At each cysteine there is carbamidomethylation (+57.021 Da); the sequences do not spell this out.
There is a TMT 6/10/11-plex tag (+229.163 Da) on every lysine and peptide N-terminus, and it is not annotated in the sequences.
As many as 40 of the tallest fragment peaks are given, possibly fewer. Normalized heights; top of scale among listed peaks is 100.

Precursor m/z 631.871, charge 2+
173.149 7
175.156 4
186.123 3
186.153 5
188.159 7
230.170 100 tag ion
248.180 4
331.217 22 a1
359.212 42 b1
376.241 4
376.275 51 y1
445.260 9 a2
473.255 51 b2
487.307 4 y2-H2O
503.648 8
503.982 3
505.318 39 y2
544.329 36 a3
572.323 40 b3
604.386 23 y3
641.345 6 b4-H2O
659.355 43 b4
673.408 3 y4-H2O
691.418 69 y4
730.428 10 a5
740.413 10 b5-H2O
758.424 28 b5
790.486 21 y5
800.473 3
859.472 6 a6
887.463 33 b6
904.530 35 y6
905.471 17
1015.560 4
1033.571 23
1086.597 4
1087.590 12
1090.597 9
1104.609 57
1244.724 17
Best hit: ENVSVEK (prob. 0.99)
Modified residues: only the fixed ones; Theoretical neutral mass: 1261.7284 Da; Matched intensity: 78%; Backbone bonds with an ion: 6 of 6; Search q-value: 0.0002; Protein match: Probable acetyl-CoA acyltransferase (SAV0354, Q99WM3); Residues: 222-228; Species: Staphylococcus aureus

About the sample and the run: In terms of species, the sample is from Staphylococcus aureus. The peptides result from digestion with trypsin. Instrument | Q Exactive.